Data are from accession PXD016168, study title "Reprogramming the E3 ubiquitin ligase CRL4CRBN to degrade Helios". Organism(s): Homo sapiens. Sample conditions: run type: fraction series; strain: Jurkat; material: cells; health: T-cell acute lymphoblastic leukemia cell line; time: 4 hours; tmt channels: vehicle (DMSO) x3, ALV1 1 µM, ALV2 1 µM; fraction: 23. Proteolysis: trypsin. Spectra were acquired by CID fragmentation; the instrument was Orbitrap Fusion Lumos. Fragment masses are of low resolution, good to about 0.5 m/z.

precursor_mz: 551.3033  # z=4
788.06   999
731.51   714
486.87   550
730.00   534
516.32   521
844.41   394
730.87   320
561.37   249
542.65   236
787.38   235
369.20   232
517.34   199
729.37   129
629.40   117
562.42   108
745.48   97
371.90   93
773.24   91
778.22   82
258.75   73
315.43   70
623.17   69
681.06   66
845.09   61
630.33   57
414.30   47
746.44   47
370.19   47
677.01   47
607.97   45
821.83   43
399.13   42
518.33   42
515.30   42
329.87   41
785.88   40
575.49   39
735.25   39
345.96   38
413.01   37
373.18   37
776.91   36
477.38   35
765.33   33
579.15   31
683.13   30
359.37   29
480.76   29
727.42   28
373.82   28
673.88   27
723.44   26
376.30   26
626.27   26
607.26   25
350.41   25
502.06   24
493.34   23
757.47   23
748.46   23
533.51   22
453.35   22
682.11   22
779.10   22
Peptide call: [TMT6plex]-TLMVGDRLETDILFGHR 99%
Mods: a TMT 6/10/11-plex tag on the N-terminus
Intensity explained: 35%
Bonds covered: 6 of 16
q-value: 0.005
Measured neutral mass: 2201.184 Da
Order not fixed by the main ion series: T1-M3, V4-G5, D6-D11, G15-R17
Interpreted peaks: y3 (369.20), y3 isotope (370.19), y6^2+ (371.90), y4 (516.32), y4 isotope (517.34), b3 (575.49), y5 (629.40), y5 isotope (630.33), b5 (731.51), b12^2+ (787.38), b13^2+ (844.41)